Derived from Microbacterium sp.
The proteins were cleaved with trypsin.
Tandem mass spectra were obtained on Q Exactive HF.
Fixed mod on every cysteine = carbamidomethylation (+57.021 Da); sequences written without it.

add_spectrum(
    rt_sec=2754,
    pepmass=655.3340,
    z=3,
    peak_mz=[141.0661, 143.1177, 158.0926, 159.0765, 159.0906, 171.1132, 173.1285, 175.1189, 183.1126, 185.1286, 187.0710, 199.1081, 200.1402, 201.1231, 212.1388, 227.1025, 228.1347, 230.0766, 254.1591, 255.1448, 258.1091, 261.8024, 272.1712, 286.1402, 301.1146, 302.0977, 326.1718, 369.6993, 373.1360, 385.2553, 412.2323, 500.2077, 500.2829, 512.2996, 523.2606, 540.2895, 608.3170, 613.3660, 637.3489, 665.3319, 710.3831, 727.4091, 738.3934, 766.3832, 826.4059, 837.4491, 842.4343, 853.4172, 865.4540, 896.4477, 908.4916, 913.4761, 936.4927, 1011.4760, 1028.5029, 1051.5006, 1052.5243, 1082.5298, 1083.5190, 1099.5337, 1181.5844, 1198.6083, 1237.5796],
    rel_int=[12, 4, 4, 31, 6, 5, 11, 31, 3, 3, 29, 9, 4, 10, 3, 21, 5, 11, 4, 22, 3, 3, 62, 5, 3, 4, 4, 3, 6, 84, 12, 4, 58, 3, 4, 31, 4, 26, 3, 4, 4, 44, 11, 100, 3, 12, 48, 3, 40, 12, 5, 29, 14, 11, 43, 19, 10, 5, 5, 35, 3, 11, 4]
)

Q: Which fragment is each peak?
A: 175.1189 y1 +R, 272.1712 y2 +P, 385.2553 y3 +L, 500.2829 y4 +D, 613.3660 y5 +L, 727.4091 y6 +N, 842.4343 y7 +D, 913.4761 y8 +A, 1028.5029 y9 +D, 1099.5337 y10 +A, 1198.6083 y11 +V, 159.0765 b2 +TG, 412.2323 b4 +PR, 540.2895 b5 +Q, 637.3489 b6 +P, 766.3832 b7 +E, 865.4540 b8 +V, 936.4927 b9 +A, 1237.5796 b12 +DAD, 158.0926 y1-NH3, 254.1591 y2-H2O, 255.1448 y2-NH3, 710.3831 y6-NH3, 896.4477 y8-NH3, 1011.4760 y9-NH3, 1181.5844 y11-NH3, 141.0661 b2-H2O, 523.2606 b5-NH3, 228.1347 a3, 738.3934 a7, 908.4916 a9, 143.1177 internal VA-CO, 171.1132 internal VA, 187.0710 internal AD, 199.1081 internal PE-CO, 227.1025 internal PE, 230.0766 internal DN, 258.1091 internal ADA, 286.1402 internal VAD, 301.1146 internal ADN, 302.0977 internal DAD, 326.1718 internal PEV, 373.1360 internal ADAD, 608.3170 internal PRQPE

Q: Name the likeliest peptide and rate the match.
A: TGPRQPEVADADNLDLPR - 99%

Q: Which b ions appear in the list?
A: b2, b4, b5, b6, b7, b8, b9 and b12.

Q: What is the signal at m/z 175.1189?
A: The peak at m/z 175.1189 belongs to y1, i.e. the last residue (R), charge 1+.

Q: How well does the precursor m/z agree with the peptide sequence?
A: The calculated m/z equals 655.3326; accordingly, the error equals +2.2 ppm.

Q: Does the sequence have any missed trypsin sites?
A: After R4; 1 in total.